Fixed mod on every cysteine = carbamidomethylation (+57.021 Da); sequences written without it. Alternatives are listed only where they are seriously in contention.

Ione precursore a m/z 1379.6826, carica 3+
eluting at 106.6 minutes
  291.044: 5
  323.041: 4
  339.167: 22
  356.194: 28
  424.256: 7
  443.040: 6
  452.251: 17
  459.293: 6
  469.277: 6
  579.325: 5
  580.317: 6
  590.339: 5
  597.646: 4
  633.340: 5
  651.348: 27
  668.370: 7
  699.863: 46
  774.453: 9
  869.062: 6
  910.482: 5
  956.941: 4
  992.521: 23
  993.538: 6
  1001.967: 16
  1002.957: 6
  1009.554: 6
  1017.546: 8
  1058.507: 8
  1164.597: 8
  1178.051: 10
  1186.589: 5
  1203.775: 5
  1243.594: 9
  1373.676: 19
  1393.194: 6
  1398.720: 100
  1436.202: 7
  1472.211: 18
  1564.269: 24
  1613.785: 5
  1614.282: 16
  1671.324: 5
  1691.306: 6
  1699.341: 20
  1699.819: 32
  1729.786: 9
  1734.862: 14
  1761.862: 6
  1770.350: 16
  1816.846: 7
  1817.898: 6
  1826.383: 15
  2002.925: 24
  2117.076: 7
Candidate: QNLLQAAGNVGQASGELLQQIGESDTDPHFQDALMQLAK with an M+1 precursor
Confidence: 90%
Modified residues: none; Elemental formula: C176H283N51O62S; Matched intensity: 76%; Bond coverage: 18 of 38; Observed mass: 4136.026 Da (M+1 peak); Residues whose order the peaks leave open: Q1-L3, G8-N9, G11-A13, S14-Q20, G22-E23, S24-D27, Q31-D32, A33-L34, Q36-K39
Peaks accounted for: 1398.720 y12 | 699.863 y12²⁺ | 356.194 b3 | 651.348 y11²⁺ | 2002.925 y18 | 1564.269 y29²⁺ | 992.521 b10-NH3 | 339.167 b3-NH3 | 1699.341 y32²⁺ | 1373.676 parent-NH3³⁺ | 452.251 b4-NH3 | 1001.967 y18²⁺ | 1770.350 y34²⁺ | 1614.282 y30²⁺ isotope | 1734.862 y33²⁺ | 1178.051 y21-NH3²⁺ | 774.453 y7 | 1058.507 y19²⁺ | 1164.597 y10 | 1017.546 y9 | 2117.076 b21-NH3 | 1816.846 y16 | 668.370 b6 | 1436.202 y26²⁺ | 1761.862 y34-NH3²⁺ | 469.277 b4 | 1009.554 b10 | 580.317 b5-NH3 | 459.293 y4 | 590.339 y5 | 910.482 b9 | 1613.785 y30²⁺ | 579.325 b5-H2O

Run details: The sample was prepared from Homo sapiens. Recorded for this sample: material: lung tissue; clinical group: lung adenocarcinoma tumor; method: nanoLC-MS/MS, Q Exactive Plus, data-dependent, label-free. Proteins were digested with trypsin. Which fragmentation method? HCD.